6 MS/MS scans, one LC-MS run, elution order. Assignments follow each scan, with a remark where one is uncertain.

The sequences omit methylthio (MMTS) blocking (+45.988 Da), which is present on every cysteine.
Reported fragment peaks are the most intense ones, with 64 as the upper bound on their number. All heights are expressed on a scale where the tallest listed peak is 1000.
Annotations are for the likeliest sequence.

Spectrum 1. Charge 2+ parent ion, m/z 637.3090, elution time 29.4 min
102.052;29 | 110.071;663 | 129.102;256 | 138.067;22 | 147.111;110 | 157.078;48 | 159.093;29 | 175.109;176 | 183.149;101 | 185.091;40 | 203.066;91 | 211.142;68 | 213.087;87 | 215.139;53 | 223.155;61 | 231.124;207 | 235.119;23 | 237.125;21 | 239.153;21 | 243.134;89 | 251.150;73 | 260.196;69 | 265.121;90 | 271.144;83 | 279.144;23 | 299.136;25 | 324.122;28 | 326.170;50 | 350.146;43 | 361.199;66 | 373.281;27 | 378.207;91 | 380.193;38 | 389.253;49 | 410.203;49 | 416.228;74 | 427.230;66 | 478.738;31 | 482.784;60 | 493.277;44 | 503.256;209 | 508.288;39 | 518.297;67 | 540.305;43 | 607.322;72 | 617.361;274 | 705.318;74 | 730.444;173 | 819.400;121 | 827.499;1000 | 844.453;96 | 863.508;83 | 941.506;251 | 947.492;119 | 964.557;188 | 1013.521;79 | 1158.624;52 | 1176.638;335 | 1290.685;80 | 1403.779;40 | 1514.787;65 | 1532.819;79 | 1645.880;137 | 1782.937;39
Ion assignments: 203.066 (b2) | 416.228 (y4) | 503.256 (y5) | 844.453 (y8) | 941.506 (y9)
Rank 1: SDEPDLISPGSR as its M+1 isotope
Estimated probability: 0.80

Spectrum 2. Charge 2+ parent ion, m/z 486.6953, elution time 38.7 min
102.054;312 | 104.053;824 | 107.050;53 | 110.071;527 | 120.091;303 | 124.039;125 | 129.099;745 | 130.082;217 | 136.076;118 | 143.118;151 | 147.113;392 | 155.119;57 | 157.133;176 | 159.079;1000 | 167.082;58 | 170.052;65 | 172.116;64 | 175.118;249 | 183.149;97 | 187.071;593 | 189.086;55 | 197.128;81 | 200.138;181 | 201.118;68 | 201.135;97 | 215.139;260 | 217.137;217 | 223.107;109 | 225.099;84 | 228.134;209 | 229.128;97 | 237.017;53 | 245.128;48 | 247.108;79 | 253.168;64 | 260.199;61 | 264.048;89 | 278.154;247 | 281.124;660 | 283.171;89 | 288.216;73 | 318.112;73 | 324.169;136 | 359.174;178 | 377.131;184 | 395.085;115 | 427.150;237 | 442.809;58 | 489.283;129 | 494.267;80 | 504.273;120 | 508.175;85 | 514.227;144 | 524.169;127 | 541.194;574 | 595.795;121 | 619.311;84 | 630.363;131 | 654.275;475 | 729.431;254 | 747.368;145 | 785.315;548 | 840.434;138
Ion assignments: 102.054 (imm(E)) | 104.053 (imm(M)) | 147.113 (y1) | 159.079 (a2) | 187.071 (b2) | 278.154 (y2) | 318.112 (b3) | 359.174 (internal MIN) | 377.131 (internal INC) | 395.085 (internal NCM) | 427.150 (y3) | 508.175 (internal MINC) | 524.169 (y4-17) | 541.194 (y4) | 654.275 (y5) | 785.315 (y6)
Rank 1: GEMINCMK as its M+1 isotope
Estimated probability: 0.99

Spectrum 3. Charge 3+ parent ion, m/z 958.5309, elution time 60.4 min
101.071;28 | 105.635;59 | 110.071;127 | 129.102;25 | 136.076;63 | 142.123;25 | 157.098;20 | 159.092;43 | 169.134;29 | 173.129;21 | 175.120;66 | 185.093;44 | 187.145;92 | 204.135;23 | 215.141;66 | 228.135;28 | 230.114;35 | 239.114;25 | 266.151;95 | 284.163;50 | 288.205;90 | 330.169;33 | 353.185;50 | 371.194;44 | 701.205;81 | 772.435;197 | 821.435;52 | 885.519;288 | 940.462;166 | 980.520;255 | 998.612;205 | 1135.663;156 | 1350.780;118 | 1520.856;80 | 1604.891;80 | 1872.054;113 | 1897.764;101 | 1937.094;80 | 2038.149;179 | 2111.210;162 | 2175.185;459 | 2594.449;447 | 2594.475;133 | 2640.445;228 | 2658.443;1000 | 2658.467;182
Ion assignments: 101.071 (imm(Q)) | 110.071 (imm(H)) | 129.102 (internal GV-28) | 157.098 (internal GV) | 175.120 (y1) | 185.093 (internal PS) | 187.145 (a2) | 215.141 (b2) | 228.135 (internal IN) | 239.114 (internal HT) | 266.151 (internal PSV-18) | 284.163 (internal PSV) | 288.205 (y2) | 371.194 (internal PSVS) | 772.435 (y7) | 885.519 (y8) | 998.612 (y9) | 1135.663 (y10) | 1520.856 (y14) | 1937.094 (y18) | 2038.149 (y19) | 2175.185 (y20) | 2594.449 (y25-64) | 2640.445 (y25-18) | 2658.443 (y25)
Rank 1: LTPSVSIHTVAVM(+15.99)GINTHLIQAGVELR as its M+1 isotope
Estimated probability: 0.90

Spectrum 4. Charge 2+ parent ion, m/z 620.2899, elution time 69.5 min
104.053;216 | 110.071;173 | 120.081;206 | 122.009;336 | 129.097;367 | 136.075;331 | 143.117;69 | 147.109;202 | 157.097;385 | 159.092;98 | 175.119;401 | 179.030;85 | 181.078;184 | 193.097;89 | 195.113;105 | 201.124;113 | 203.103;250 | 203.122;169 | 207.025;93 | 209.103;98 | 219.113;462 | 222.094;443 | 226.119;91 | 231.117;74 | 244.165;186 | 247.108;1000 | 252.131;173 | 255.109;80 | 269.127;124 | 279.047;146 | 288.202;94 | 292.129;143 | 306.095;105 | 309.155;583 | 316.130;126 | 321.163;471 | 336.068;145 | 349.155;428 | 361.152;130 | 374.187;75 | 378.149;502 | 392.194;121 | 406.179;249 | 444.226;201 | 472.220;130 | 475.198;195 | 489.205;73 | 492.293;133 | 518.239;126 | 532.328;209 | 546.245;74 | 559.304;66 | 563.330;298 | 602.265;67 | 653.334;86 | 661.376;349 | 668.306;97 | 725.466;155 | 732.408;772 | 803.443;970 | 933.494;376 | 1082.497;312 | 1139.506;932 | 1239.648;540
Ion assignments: 104.053 (imm(M)) | 157.097 (b2) | 175.119 (y1) | 288.202 (y2) | 306.095 (b3) | 336.068 (internal GCE) | 532.328 (y4) | 661.376 (y5) | 732.408 (y6) | 803.443 (y7)
Rank 1: VGCEAAEMLLR as its M+2 isotope
Estimated probability: 0.99

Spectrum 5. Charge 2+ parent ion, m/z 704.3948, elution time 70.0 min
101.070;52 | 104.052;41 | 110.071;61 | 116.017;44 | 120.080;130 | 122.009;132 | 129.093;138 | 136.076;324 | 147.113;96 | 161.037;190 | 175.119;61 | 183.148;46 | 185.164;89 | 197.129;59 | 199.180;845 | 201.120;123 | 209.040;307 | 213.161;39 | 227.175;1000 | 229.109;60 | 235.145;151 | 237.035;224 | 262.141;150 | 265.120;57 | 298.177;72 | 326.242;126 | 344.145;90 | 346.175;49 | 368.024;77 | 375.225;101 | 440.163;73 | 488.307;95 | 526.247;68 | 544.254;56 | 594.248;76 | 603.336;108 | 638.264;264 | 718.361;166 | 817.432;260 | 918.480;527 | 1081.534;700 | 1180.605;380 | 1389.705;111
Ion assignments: 136.076 (imm(Y)) | 147.113 (y1) | 185.164 (internal LV-28) | 199.180 (a2) | 213.161 (internal LV) | 227.175 (b2) | 262.141 (y2) | 265.120 (internal YT) | 326.242 (b3) | 344.145 (internal DDL) | 375.225 (y3) | 488.307 (y4) | 603.336 (y5) | 718.361 (y6) | 817.432 (y7) | 918.480 (y8) | 1081.534 (y9) | 1180.605 (y10)
Rank 1: LLVYTVDDLIDK as its M+1 isotope
Estimated probability: 0.99

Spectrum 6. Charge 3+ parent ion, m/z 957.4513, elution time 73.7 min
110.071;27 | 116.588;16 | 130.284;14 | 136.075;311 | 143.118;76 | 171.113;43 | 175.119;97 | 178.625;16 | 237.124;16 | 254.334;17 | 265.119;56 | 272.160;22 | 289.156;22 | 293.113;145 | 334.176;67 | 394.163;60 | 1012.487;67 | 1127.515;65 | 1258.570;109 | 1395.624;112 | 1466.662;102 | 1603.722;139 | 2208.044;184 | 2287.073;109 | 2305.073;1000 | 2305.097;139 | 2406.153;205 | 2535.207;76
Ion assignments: 110.071 (imm(H)) | 136.075 (imm(Y)) | 143.118 (a2) | 171.113 (b2) | 175.119 (y1) | 334.176 (b3) | 394.163 (internal YET) | 1012.487 (y8) | 1127.515 (y9) | 1258.570 (y10) | 1395.624 (y11) | 1466.662 (y12) | 1603.722 (y13) | 2208.044 (y19) | 2287.073 (y20-18) | 2305.073 (y20) | 2406.153 (y21) | 2535.207 (y22)
Rank 1: GIYETPGGTILYHAHMDIETFTMDR as its M+2 isotope
Estimated probability: 0.90

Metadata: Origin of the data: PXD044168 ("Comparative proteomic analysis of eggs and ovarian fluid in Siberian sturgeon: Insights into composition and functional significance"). Sample source (organism): Acipenser baerii. Digestion enzyme: trypsin. MS used: Orbitrap Exploris 480.